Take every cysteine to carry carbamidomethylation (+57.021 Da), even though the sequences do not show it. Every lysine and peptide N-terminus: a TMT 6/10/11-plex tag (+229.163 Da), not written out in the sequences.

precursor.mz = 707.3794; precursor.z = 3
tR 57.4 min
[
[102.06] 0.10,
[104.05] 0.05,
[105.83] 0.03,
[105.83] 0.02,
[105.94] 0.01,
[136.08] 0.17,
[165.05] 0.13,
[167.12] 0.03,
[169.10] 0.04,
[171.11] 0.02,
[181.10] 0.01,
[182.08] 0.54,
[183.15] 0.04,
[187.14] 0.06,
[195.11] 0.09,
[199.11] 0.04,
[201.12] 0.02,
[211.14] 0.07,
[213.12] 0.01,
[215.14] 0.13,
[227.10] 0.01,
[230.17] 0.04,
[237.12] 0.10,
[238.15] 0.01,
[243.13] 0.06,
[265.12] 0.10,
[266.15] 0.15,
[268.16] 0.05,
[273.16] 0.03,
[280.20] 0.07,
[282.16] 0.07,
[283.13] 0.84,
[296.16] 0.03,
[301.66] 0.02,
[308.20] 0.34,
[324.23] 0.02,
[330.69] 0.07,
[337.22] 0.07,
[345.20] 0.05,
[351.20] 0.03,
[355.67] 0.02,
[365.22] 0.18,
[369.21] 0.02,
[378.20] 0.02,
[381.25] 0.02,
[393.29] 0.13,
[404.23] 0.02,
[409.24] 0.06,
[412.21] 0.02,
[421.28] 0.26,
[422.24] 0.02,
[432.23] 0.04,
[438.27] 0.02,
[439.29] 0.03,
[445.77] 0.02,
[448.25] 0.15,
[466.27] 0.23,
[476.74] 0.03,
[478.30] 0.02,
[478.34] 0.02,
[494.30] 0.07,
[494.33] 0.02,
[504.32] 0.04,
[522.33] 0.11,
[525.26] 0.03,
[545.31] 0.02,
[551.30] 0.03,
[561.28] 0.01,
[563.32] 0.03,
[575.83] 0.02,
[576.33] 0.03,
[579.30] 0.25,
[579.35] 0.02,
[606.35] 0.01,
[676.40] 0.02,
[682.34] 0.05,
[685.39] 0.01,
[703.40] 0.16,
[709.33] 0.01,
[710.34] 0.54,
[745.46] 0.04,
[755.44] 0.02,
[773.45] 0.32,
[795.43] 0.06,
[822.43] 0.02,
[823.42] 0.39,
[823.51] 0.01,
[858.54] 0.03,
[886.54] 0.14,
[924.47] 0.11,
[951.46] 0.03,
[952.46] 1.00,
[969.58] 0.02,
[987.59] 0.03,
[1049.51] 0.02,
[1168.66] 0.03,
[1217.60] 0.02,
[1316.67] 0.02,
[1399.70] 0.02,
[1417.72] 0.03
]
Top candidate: DSFMLEPPAVTPPLITY
Est. probability: 99%
Other contenders: n/a
Chemical formula: C97[13C]4H155N18[15N]O28S; Calculated monoisotopic mass: 2119.1114 Da; Mass error: +2.3 ppm; Intensity explained: 77%; Cleavages seen: 13 of 16; Protein match: Elongation factor G (fusA, A0A6P1ZPD8); Position in protein: 385-401; Species: Oceanidesulfovibrio marinus; Measured neutral mass: 2119.116 Da; Residues the ladder does not order: P8-A9, P13-I15
Fragment annotation:
b6	952.46
y2	283.13
b4	710.34
y1	182.08
b5	823.42
int PPL	308.20
int PPLI	421.28
b3	579.30
int PPAVT	466.27
int PPAV	365.22
immonium Y	136.08
y6	703.40
int PPA	266.15
int IT	215.14
a6	924.47
int PPLIT	522.33
y2-H2O	265.12
immonium E	102.06
int PP	195.11
int PL	211.14
a5	795.43
int IT-CO	187.14
int TPPL	409.24
int LE	243.13
b1	345.20
a4	682.34
immonium M	104.05
int PAV	268.16
int PL-CO	183.15
int PA	169.10
int TP	199.11
b2	432.23
whole tag	230.17
b11	1417.72
a3	551.30
int PP-CO	167.12
int TPP	296.16
y11	1168.66
int PPAVTP	563.32
b7	1049.51
int PAVT	369.21
b9	1217.60
y3-H2O	378.20
int AV	171.11
b10	1316.67
int PLI	324.23
b11-H2O	1399.70
int VT	201.12
a2	404.23
int EP	227.10
y6-H2O	685.39
int TP-H2O	181.10
y5	606.35
b3-H2O	561.28

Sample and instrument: Source organism: Oceanidesulfovibrio marinus. Sample conditions: run type: fraction series; strain: CS1; material: cells. The digestion used trypsin. Acquisition details: instrument Q Exactive Plus, fragmentation HCD.